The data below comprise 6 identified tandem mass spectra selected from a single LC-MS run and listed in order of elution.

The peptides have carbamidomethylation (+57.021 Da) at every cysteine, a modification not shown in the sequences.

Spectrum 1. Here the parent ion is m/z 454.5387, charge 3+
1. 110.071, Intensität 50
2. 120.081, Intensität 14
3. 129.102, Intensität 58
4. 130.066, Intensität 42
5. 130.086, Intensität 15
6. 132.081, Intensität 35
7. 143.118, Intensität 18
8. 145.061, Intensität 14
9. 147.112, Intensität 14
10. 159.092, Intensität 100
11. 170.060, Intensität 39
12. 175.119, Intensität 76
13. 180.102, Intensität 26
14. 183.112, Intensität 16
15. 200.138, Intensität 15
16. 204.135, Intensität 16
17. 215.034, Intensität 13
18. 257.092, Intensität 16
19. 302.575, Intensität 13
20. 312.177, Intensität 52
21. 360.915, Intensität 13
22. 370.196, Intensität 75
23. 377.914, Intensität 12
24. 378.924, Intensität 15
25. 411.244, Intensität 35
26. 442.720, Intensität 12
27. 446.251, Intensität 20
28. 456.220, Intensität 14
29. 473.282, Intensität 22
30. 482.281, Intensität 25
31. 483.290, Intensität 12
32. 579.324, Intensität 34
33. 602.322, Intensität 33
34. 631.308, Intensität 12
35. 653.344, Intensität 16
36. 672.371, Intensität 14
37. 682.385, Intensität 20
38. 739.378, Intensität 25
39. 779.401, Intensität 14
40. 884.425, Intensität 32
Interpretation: WSGM[Oxidation]GSSGNAVHR
Estimated confidence: 0.99
Modified residues: oxidation on M4; Monoisotopic mass: 1360.5942 Da; Share of listed intensity explained: 36%; Protein's organism: Aspergillus brasiliensis
Fragment assignments:
175.119  y(1)+
312.177  y(2)+
411.244  y(3)+
482.281  y(4)+
653.344  y(6)+
884.425  y(9)+
442.720  y(9)++
110.071  immonium H
159.092  immonium W

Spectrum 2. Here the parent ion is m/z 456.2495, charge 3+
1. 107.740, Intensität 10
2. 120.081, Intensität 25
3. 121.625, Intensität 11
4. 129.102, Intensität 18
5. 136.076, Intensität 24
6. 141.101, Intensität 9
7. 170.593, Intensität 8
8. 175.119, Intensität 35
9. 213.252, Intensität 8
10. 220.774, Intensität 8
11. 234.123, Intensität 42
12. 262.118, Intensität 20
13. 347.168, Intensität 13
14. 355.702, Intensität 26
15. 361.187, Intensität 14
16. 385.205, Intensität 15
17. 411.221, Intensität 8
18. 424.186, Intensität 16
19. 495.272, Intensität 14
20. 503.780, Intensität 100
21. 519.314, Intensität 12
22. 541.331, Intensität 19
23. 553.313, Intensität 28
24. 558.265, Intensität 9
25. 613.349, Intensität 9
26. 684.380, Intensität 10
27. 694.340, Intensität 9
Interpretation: NFVPAHEQIRR
Estimated confidence: 0.90
Modified residues: none; Monoisotopic mass: 1365.7266 Da; Share of listed intensity explained: 54%; Protein's organism: Aspergillus brasiliensis
Fragment assignments:
175.119  y(1)+
503.780  y(8)++
553.313  y(9)++
262.118  b(2)+
361.187  b(3)+
684.380  y(5)-NH3+
411.221  y(6)-NH3++
234.123  a(2)+
120.081  immonium F

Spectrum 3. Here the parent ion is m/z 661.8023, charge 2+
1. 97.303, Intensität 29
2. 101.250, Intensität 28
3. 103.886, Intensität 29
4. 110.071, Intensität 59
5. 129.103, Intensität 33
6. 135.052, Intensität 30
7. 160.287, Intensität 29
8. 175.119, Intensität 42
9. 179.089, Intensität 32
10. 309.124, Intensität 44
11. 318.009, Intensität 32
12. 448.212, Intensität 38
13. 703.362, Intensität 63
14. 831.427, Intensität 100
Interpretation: EGGTM[Oxidation]GAAALGTDR
Estimated confidence: 0.90
Modified residues: oxidation on M5; Monoisotopic mass: 1321.5932 Da; Share of listed intensity explained: 41%; Protein's organism: Aspergillus brasiliensis
Fragment assignments:
175.119  y(1)+
448.212  y(4)+
703.362  y(7)+
831.427  y(9)+

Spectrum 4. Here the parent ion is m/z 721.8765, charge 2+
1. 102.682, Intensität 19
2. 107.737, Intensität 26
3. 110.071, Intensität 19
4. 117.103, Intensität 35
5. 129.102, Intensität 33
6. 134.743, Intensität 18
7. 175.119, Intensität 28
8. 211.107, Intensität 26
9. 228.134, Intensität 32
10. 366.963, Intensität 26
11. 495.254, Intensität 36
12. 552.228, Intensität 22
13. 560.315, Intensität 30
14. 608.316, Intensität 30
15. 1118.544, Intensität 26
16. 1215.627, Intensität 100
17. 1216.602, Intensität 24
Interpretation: VQPMEANIASVQR
Estimated confidence: 0.90
Modified residues: none; Monoisotopic mass: 1441.7347 Da; Share of listed intensity explained: 51%; Protein's organism: Aspergillus brasiliensis
Fragment assignments:
175.119  y(1)+
560.315  y(5)+
1118.544  y(10)+
1215.627  y(11)+
608.316  y(11)++
228.134  b(2)+
211.107  b(2)-NH3+

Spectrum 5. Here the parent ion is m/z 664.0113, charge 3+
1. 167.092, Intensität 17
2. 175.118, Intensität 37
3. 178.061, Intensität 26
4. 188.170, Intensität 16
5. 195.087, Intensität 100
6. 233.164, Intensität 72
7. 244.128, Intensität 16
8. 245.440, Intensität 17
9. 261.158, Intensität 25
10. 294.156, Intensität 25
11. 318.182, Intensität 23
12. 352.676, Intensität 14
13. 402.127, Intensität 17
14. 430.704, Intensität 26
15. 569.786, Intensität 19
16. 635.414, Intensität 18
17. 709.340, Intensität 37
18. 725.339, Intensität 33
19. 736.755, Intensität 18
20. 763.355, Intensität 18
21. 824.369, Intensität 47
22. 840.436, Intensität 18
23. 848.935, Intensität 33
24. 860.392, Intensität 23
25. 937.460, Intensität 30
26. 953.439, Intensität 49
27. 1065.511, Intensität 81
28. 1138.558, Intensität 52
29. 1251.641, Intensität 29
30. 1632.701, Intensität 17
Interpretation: GHVTAATTLGKDICYNLR
Estimated confidence: 0.90
Modified residues: only the fixed ones; Monoisotopic mass: 1989.0102 Da; Share of listed intensity explained: 43%; Protein's organism: Aspergillus brasiliensis
Fragment assignments:
175.118  y(1)+
725.339  y(5)+
953.439  y(7)+
1138.558  y(9)+
569.786  y(9)++
1251.641  y(10)+
848.935  y(15)++
195.087  b(2)+
294.156  b(3)+
167.092  a(2)+
244.128  internal KD

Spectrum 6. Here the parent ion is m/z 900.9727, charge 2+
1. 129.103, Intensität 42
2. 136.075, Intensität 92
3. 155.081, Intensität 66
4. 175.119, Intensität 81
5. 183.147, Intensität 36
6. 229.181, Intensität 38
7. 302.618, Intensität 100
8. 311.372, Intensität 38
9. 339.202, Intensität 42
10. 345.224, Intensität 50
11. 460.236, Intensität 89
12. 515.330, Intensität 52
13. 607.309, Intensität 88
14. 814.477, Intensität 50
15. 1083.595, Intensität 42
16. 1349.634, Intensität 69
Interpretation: GPLAIAAAETDAIFPSEK
Estimated confidence: 0.90
Modified residues: none; Monoisotopic mass: 1799.9305 Da; Share of listed intensity explained: 41%; Protein's organism: Aspergillus brasiliensis
Fragment assignments:
460.236  y(4)+
607.309  y(5)+
1349.634  y(13)+
155.081  b(2)+
339.202  b(4)+
129.103  y(1)-H2O+

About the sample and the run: The sample was obtained from Aspergillus brasiliensis CBS 101740. Shotgun proteomics compared Aspergillus brasiliensis conidia exposed to a high-fluence pulsed-light treatment (xenon lamp) with untreated conidia, to assess molecular alterations such as oxidative damage. Four biological replicates per condition, label-free. Sample conditions: strain: CBS 101740; material: conidia; treatment: pulsed light; dose: 1.24 J/cm2. Digestion protease: trypsin. Instrument | Q Exactive HF.